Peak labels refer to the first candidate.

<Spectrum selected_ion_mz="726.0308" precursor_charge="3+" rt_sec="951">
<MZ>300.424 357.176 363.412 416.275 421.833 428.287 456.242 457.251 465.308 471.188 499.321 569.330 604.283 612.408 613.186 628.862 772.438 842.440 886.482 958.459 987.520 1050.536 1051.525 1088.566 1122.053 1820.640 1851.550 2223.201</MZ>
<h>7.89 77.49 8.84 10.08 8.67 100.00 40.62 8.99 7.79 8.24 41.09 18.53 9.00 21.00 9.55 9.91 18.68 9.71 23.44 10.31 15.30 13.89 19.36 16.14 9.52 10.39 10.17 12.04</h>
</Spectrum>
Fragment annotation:
357.176 → b3
428.287 → y4
456.242 → b4
499.321 → y5
569.330 → b5
612.408 → y6
772.438 → y7
886.482 → y8
987.520 → y9
1088.566 → y10
Sequence: DIQVLSNASC(+57.02)TTNC(+57.02)LAPLAK
Assignment confidence: 99%
Formula: C90H154N26O32S2; Monoisotopic mass: 2175.0664 Da; Mass error: +1.9 ppm; Matched intensity: 67%; Cleavages seen: 10 of 19; Measured neutral mass: 2175.071 Da; Residues whose order the peaks leave open: D1-Q3, S6-C10, P17-K20

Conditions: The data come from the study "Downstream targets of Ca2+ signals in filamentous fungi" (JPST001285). Recorded for this sample: organism: Aspergillus nidulans. Enzyme used for proteolysis: trypsin. Instrument: Q Exactive (fragmentation by HCD).